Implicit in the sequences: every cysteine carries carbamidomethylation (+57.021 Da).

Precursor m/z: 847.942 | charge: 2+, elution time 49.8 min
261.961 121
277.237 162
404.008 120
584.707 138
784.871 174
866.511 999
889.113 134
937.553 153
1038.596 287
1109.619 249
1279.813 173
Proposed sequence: DPNSATATAPPSPLK(lac)R (0.35)
Fragment matches:
261.961 121 ?
277.237 162 ?
404.008 120 ?
584.707 138 ?
784.871 174 ?
866.511 999 y7
889.113 134 ?
937.553 153 y8
1038.596 287 y9
1109.619 249 y10
1279.813 173 ?

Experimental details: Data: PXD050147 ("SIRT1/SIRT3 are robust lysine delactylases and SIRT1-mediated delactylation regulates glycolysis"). The analysed material came from Homo sapiens. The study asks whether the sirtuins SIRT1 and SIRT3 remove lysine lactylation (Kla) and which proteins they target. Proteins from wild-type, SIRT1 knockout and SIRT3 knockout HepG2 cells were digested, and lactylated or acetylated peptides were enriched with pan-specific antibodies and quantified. Conditions of this sample: strain: HepG2; material: cells; health: hepatoblastoma; genotype: wild type; extract: lysine lactylation peptide enrichment (pan anti-Kla). Proteins were proteolysed with trypsin. MS/MS on Q Exactive HF, fragmentation by HCD.